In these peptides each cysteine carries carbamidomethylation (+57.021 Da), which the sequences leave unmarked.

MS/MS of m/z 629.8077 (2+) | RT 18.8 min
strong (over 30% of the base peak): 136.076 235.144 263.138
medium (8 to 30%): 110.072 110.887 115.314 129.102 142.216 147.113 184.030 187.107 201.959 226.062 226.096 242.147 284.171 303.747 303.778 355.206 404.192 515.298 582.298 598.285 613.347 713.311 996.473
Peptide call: VYVSPDAGDAHK
Confidence: 99%
Close rivals: none found
Mods: none; Chemical formula: C55H83N15O19; Theoretical neutral mass: 1257.5990 Da; Precursor mass error: +1.5 ppm; Explained intensity: 64%; Cleavages seen: 6 of 11
Ion assignments: y(1) 147.113 | y(2) 284.171 | y(3) 355.206 | y(6) 598.285 | y(7) 713.311 | y(10) 996.473 | b(2) 263.138 | y(1)-H2O 129.102 | a(2) 235.144 | int. VS 187.107 | immonium H 110.072 | immonium Y 136.076

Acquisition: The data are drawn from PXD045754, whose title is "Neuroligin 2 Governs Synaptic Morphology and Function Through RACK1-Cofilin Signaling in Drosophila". Species: Drosophila melanogaster. Sample conditions: extract: affinity pull-down. Proteins were proteolysed with trypsin. Spectra from Q Exactive, fragmentation method HCD.